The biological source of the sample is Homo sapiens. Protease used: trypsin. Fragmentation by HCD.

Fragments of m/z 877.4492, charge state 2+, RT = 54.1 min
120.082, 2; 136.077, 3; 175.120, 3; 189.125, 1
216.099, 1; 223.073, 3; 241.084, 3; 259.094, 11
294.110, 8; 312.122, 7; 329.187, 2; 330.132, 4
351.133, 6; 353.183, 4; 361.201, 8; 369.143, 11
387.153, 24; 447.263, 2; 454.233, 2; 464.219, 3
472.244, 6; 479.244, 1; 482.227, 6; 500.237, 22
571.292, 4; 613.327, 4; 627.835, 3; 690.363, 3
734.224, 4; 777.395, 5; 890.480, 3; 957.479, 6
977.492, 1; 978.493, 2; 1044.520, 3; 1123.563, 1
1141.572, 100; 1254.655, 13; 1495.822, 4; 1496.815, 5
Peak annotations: 175.120 is y1 +R, 361.201 is y2 +W, 957.479 is y7, 479.244 is y7^2, 1044.520 is y8 +S, 1141.572 is y9 +P, 571.292 is y9^2, 1254.655 is y10 +I, 627.835 is y10^2, 259.094 is b2 +[Acetyl]-ES, 330.132 is b3 +A, 387.153 is b4 +G, 500.237 is b5 +L, 613.327 is b6 +I, 1123.563 is y9-H2O, 241.084 is b2-H2O, 312.122 is b3-H2O, 369.143 is b4-H2O, 482.227 is b5-H2O, 472.244 is a5, 216.099 is internal-SAG, 329.187 is internal-SAGL
Match: [Acetyl]-ESAGLIPSPELQEWR (confident, 99%)
Mods: acetylation on the N-terminus; Chemical formula: C78H120N20O26; Error: +8.9 ppm; Organism: Homo sapiens